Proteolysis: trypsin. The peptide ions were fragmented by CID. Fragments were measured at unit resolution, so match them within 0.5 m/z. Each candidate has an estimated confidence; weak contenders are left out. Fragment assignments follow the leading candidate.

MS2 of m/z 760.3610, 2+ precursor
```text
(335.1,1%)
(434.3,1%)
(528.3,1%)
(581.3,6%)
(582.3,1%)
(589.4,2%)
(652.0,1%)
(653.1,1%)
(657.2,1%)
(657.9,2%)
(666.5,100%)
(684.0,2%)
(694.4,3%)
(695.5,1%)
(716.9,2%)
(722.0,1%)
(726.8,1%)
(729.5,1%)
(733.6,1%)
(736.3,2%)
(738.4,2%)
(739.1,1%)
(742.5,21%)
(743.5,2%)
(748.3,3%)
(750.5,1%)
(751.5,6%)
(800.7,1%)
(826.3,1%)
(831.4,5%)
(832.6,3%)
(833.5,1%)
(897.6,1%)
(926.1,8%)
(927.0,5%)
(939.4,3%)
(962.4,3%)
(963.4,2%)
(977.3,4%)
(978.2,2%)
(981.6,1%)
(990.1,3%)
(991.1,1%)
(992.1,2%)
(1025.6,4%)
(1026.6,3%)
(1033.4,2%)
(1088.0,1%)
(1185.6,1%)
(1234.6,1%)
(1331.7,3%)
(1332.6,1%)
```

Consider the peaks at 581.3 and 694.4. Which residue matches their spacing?
A difference of 113.1 is observed; it matches leucine or isoleucine (L/I), residue mass 113.1.

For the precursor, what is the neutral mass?
Neutral mass = 2 × (m/z − 1.00728) = 1518.707 Da.

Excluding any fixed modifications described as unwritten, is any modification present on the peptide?
Yes. Modification list: carbamidomethylation on C13.

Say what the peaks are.
y2 +C[+57.0215]R = 335.1, y4 +FV = 581.3, y5 +I = 694.4, y6 +H = 831.4, y7 +M = 962.4, y8 +A = 1033.4, y12 = 1331.7, y12++ = 666.5, b9 = 826.3, b10 +I = 939.4, b12 +FV = 1185.6, precursor-H2O++ = 751.5, y4 13C = 582.3, y5 13C = 695.5, y6 13C = 832.6, y7 13C = 963.4, y12 13C = 1332.6

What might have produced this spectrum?
- STPGGSAMHIFVC[+57.0215]R, probability 0.99